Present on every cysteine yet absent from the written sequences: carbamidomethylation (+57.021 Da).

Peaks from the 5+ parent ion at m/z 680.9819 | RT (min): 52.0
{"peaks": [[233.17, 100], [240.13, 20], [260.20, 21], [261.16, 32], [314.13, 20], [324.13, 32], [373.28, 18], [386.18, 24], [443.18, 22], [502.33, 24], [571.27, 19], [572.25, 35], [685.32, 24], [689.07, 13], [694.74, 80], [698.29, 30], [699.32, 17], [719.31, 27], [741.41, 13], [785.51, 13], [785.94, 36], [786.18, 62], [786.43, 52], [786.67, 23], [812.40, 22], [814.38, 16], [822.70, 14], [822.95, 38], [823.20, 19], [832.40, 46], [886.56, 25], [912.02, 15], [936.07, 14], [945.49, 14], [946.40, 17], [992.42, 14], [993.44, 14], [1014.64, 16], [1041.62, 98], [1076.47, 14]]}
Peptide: LFTFHADICTLPDTEKQIKKQTALVELLK
Confidence: fairly confident
Formula: C155H254N38O45S
Monoisotopic mass: 3399.8476 Da
Bond coverage: 9 of 28
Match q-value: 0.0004
Source protein: Albumin (ALB, P02769)
Location: 529-557
Measured neutral mass: 3399.873 Da
Stretches of unproven order: L1-F2, T3-D7, C9-L11, P12-Q21, A23-V25, L28-K29
Peak annotations: 233.17 is a2 | 260.20 is y2 | 261.16 is b2 | 314.13 is internal PDT | 324.13 is internal HAD | 373.28 is y3 | 386.18 is internal TFH | 443.18 is internal PDTE | 502.33 is y4 | 571.27 is internal PDTEK | 694.74 is y18^3 | 785.51 is y7 | 814.38 is b7-H2O | 832.40 is b7 | 886.56 is y8 | 945.49 is b8 | 1041.62 is y18^2

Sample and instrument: The analysed material came from Bos taurus. Conditions of this sample: material: commercial serum albumin preparation; commercial source: VWR; extract: reduced, carbamidomethylated, trypsin digest. The protease used was trypsin. Instrument: Q Exactive; fragmentation: HCD.